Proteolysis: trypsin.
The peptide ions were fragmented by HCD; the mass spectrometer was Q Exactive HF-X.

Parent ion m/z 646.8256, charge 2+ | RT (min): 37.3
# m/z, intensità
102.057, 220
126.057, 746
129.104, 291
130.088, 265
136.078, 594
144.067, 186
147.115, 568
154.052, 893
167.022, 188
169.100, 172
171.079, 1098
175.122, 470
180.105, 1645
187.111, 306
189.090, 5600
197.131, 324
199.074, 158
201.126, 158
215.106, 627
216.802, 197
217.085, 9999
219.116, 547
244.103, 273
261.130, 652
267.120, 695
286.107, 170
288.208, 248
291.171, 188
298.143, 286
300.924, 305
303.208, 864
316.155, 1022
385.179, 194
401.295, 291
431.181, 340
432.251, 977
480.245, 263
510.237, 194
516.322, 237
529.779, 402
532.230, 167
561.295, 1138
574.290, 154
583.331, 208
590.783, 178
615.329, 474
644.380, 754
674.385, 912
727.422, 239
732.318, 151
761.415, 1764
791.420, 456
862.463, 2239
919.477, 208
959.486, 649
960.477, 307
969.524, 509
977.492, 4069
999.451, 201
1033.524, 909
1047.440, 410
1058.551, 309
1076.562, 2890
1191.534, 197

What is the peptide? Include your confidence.
SEVDTSIEEGVK (very high)

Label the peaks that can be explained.
102.057 imm. E | 129.104 y1-H2O | 130.088 y1-NH3 | 147.115 y1 | 187.111 int. VD-CO | 189.090 a2 | 199.074 b2-H2O | 201.126 int. SI | 215.106 int. VD | 217.085 b2 | 298.143 b3-H2O | 303.208 y3 | 316.155 b3 | 431.181 b4 | 432.251 y4 | 480.245 y9-H2O(2+) | 529.779 y10-H2O(2+) | 532.230 b5 | 561.295 y5 | 674.385 y6 | 761.415 y7 | 862.463 y8 | 959.486 y9-H2O | 977.492 y9 | 1058.551 y10-H2O | 1076.562 y10

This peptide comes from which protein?
DNA-binding response regulator (BTBSAS_60094, A0A1D2KG87, Brochothrix thermosphacta), residues 82 to 93.

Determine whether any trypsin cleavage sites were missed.
No missed sites.

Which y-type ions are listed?
y1, y3, y4, y5, y6, y7, y8, y9 and y10.

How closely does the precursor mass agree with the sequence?
The computed m/z is 646.8144; the error is therefore +17.2 ppm.